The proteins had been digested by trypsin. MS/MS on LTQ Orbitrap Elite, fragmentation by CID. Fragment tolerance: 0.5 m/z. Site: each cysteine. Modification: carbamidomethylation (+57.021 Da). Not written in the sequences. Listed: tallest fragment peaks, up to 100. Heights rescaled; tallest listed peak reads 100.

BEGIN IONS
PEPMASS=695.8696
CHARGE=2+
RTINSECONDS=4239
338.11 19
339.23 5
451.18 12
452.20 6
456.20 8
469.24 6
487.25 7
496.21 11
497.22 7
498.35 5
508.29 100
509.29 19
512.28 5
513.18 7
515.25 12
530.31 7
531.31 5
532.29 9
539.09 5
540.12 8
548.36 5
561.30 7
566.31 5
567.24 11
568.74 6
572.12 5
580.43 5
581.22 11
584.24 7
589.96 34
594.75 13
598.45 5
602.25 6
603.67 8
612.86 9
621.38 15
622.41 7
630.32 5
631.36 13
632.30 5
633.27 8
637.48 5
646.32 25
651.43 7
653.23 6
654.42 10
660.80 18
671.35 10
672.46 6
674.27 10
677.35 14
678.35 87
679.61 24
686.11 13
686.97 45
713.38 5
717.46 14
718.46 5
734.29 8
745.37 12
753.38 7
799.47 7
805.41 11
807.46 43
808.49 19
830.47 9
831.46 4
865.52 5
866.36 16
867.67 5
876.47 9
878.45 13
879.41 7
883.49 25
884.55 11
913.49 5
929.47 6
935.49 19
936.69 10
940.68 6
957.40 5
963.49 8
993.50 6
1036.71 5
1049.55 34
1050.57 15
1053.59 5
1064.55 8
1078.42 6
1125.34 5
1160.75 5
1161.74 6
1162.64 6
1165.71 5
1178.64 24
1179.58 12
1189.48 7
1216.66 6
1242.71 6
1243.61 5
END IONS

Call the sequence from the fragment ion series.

The precursor at m/z 695.8696 with charge 2+ has a neutral mass of 1389.725 Da.

y series | from C-terminus | start H2O + H+ (19.018):
y2 338.11: +319.09 = a gap that fits R + Y (order open)
y3 451.18: +113.07 = L/I
y4 508.29: +57.11 = G
y5 621.38: +113.09 = L/I
y6 678.35: +56.97 = G
y7 807.46: +129.11 = E
y8 878.45: +70.99 = A
y9 935.49: +57.04 = G
y10 1049.55: +114.06 = N
y11 1178.64: +129.09 = E
Between the last y ion and the whole peptide (MH+): 212.09 = a gap that fits D + P, or L/I + V (order open)

With a proton (1.007) as the starting point, the b ladder from the N-terminus reads:
b? 456.20: +455.19 = an unread stretch
b? 513.18: +56.98 = G
b? 584.24: +71.06 = A
b? 713.38: +129.14 = E
b? 883.49: +170.11 = a gap that fits A + V, or G + L/I (order open)
b? 1053.59: +170.10 = a gap that fits A + V, or G + L/I (order open)
b? 1216.66: +163.07 = Y
From: last b ion; to: whole peptide (MH+ - H2O); difference: 156.06 = R

Sequence with mass gaps: <gap 212.09>ENGAEGLGLYR. I and L are not distinguished.

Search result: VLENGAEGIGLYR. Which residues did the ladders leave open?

Gap 212.09 -> VL (212.152)
Its calculated mass is 1389.725 Da, and the precursor gives 1389.725.

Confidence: 99%
What each peak is: 508.29 = y4; 678.35 = y6; 686.97 = prec-H2O²⁺; 807.46 = y7; 589.96 = y11²⁺; 1049.55 = y10; 646.32 = y12²⁺; 883.49 = b9; 1178.64 = y11; 808.49 = y7 isotope; 935.49 = y9; 338.11 = y2; 509.29 = y4 isotope; 866.36 = b9-NH3; 621.38 = y5; 1050.57 = y10 isotope; 878.45 = y8; 1179.58 = y11 isotope; 451.18 = y3; 884.55 = b9 isotope; 567.24 = b6-NH3; 496.21 = b5-NH3; 456.20 = b4; 753.38 = b8-NH3; 584.24 = b6; 622.41 = y5 isotope; 879.41 = y8 isotope; 513.18 = b5; 1216.66 = b12; 865.52 = b9-H2O; 566.31 = b6-H2O; 713.38 = b7; 1053.59 = b11